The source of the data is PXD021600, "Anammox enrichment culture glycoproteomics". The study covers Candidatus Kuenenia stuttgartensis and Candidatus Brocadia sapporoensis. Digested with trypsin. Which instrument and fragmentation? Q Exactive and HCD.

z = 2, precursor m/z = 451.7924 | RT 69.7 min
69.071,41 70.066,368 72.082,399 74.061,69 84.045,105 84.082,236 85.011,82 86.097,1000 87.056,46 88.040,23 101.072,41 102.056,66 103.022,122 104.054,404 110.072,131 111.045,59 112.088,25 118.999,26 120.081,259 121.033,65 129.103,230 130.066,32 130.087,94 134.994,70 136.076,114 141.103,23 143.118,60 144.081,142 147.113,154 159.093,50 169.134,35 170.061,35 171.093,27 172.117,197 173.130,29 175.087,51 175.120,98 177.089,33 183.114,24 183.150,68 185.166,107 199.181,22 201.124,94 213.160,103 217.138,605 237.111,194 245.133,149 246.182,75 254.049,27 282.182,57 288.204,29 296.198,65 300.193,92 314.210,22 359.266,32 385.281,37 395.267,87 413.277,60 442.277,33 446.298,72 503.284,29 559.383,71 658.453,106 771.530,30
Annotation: 147.113 -> y1, 246.182 -> y2, 359.266 -> y3, 446.298 -> y4, 559.383 -> y5, 658.453 -> y6, 771.530 -> y7, 245.133 -> b2, 129.103 -> y1-H2O, 130.087 -> y1-NH3, 217.138 -> a2, 173.130 -> internal LS-CO, 183.114 -> internal LS-H2O, 185.166 -> internal LV-CO, 201.124 -> internal LS, 213.160 -> internal LV, 282.182 -> internal VLS-H2O, 296.198 -> internal LSL-H2O, 300.193 -> internal VLS, 314.210 -> internal LSL, 413.277 -> internal LVLS, 72.082 -> imm V, 84.082 -> imm K-NH3, 86.097 -> imm L/I, 104.054 -> imm M
Proposed sequence: MLVLSLVK - secure
PTMs: none
Monoisotopic mass: 901.5671 Da
Matched intensity: 59%
Bonds covered: 7 of 7
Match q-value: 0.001
From protein: DUF86 domain-containing protein (KsCSTR_09040, Q1PZ41)
Observed mass: 901.570 Da
Order not fixed by the main ion series: none